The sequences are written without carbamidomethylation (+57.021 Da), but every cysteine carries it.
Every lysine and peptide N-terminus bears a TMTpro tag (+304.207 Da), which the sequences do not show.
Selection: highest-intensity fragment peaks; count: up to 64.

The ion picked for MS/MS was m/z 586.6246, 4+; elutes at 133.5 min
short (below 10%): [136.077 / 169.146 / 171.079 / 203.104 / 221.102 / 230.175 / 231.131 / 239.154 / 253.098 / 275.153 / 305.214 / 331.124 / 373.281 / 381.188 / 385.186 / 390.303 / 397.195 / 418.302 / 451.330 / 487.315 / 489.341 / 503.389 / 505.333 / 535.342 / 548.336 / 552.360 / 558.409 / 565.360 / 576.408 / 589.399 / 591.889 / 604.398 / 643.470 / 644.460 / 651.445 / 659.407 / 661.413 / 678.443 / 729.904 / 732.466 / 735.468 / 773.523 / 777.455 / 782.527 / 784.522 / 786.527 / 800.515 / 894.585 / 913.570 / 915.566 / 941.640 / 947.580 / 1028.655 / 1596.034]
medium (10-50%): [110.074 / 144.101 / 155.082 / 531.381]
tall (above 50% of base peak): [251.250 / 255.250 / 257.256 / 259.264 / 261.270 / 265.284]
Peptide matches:
  LLLSSETLIEGKK: 90%
Mods: only the fixed ones; Formula: C88[13C]21H190N18[15N]6O30; Error: +3.7 ppm; Bonds covered: 6 of 12; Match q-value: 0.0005; Protein: Adipocyte plasma membrane-associated protein (Apmap, G3H6Z8); Protein positions: 183-195; Species: Cricetulus griseus; Measured neutral mass: 2342.469 Da
Matched peaks: 305.21 (whole tag), 390.30 (a1), 418.30 (b1), 503.39 (a2), 531.38 (b2), 535.34 (y4++), 591.89 (y5++), 644.46 (b3), 800.52 (b5-H2O), 947.58 (b6)

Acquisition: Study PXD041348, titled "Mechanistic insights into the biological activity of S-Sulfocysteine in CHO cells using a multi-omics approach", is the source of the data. Sample from Cricetulus griseus. The sample: run type: fraction series; strain: CHO-K1 GS; material: cells; extract: tryptic peptides, high pH reversed-phase fraction; fraction: fraction 4. Cleaved with trypsin. What were the spectra measured on? timsTOF Pro.